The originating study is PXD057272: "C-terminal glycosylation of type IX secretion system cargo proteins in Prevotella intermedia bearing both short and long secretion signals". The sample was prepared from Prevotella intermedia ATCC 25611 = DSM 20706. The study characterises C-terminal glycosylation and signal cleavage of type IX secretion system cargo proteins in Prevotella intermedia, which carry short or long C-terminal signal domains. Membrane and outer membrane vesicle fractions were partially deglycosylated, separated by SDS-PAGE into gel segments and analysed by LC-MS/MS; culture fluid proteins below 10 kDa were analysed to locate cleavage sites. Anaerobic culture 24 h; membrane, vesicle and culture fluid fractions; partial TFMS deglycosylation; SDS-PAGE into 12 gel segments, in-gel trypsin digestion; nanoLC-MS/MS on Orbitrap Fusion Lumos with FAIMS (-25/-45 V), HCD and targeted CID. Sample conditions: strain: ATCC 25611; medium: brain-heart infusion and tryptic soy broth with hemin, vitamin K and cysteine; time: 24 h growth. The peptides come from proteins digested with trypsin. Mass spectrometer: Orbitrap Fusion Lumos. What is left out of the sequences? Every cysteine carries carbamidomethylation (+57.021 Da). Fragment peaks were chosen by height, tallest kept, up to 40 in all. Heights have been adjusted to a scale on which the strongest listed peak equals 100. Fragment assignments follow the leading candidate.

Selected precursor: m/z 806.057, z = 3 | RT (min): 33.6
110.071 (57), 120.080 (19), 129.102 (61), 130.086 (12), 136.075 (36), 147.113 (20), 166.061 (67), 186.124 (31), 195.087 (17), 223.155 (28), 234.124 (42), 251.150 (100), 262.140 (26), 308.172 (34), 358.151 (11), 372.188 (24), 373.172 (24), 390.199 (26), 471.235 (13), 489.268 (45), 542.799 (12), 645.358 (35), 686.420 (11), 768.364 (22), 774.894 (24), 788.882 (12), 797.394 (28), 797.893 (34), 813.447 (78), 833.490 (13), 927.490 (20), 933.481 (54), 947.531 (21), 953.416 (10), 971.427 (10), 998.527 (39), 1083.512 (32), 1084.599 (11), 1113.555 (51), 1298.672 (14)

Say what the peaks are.
147.113 → y1 +K
262.140 → y2 +D
390.199 → y3 +Q
489.268 → y4 +V
645.358 → y6 +GV
813.447 → y8 +PA
927.490 → y9 +N
998.527 → y10 +A
1113.555 → y11 +N(deam)
1298.672 → y13 +GK
1083.512 → y20^2
768.364 → y21^3 +H
251.150 → b2 +IH
308.172 → b3 +G
471.235 → b4 +Y
971.427 → b8
129.102 → y1-H2O
130.086 → y1-NH3
372.188 → y3-H2O
373.172 → y3-NH3
953.416 → b8-H2O
223.155 → a2
186.124 → int. GK
195.087 → int. HG
358.151 → int. HGY
110.071 → immonium H
120.080 → immonium F
136.075 → immonium Y

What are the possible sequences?
IHGYYSYSFGKN(deam)ANPAGVVQDK
Conf.: confident, 99%
Other possibilities: none